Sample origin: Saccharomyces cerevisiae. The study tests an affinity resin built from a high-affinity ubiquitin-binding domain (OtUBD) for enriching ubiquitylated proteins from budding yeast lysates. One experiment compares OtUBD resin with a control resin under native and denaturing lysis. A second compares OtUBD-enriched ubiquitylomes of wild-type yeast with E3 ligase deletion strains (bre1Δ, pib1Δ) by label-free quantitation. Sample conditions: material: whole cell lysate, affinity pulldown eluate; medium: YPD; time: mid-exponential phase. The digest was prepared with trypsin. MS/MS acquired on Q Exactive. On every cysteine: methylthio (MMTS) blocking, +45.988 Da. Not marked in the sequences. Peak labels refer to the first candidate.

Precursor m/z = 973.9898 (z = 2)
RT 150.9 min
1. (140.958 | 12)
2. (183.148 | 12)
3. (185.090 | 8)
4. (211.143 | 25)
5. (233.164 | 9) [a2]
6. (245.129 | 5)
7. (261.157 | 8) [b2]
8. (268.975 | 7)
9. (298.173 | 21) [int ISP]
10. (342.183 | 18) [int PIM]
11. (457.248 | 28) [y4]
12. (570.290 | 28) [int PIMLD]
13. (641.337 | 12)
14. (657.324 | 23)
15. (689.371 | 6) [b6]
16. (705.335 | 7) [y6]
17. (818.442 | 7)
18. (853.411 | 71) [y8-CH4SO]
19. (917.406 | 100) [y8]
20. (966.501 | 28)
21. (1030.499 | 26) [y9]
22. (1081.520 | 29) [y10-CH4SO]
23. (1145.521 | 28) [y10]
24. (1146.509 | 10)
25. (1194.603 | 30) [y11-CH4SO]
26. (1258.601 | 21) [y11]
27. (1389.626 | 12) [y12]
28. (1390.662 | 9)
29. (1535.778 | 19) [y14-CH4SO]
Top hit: FISPIMLDIPDTM(+15.99)PNAR
Confidence in the match: 99%
Other candidates: -
Molecular formula: C86H139N21O26S2
Error: +0.5 ppm
Intensity explained: 74%
Order not fixed by the main ion series: F1-I2, S3-I5, P10-D11, T12-M13, P14-R17